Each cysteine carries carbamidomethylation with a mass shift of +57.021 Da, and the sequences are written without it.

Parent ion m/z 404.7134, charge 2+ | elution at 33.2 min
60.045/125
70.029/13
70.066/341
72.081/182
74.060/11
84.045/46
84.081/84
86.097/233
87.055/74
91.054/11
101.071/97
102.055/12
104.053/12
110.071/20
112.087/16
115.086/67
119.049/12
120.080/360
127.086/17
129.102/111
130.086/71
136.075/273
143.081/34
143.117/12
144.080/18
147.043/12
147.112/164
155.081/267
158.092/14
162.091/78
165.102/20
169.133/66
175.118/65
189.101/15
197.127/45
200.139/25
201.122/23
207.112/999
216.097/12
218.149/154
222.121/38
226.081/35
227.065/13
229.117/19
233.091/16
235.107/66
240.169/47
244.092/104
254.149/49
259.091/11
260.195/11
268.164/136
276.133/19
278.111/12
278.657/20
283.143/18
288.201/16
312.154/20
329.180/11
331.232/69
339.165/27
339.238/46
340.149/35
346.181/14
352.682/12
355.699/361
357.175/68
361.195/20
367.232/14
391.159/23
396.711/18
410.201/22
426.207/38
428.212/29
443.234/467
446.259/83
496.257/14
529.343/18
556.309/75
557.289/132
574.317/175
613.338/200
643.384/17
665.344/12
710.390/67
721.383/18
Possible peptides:
#1 SFQDIAK	high
Matched intensity: 49%
Observed mass: 807.412 Da
Ion assignments: a1 at 60.045 | Q-NH3 immonium at 84.045 | K-NH3 immonium at 84.081 | L/I immonium at 86.097 | Q immonium at 101.071 | F immonium at 120.080 | y1-H2O at 129.102 | y1-NH3 at 130.086 | y1 at 147.112 | y2-H2O at 200.139 | y2-NH3 at 201.122 | a2 at 207.112 | QD-CO internal at 216.097 | y2 at 218.149 | DI internal at 229.117 | b2 at 235.107 | QD internal at 244.092 | FQ internal at 276.133 | y5-H2O^2 at 278.657 | y3 at 331.232 | y6-NH3^2 at 352.682 | QDI internal at 357.175 | y6^2 at 361.195 | FQD internal at 391.159 | QDIA internal at 428.212 | y4 at 446.259 | y5-H2O at 556.309 | y5-NH3 at 557.289 | y5 at 574.317 | y6 at 721.383

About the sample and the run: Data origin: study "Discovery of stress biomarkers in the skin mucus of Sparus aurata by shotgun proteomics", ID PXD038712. organism=Sparus aurata. Recorded for this sample: material: skin mucus; treatment: hypoxia. Digested with trypsin. Recorded on Q Exactive.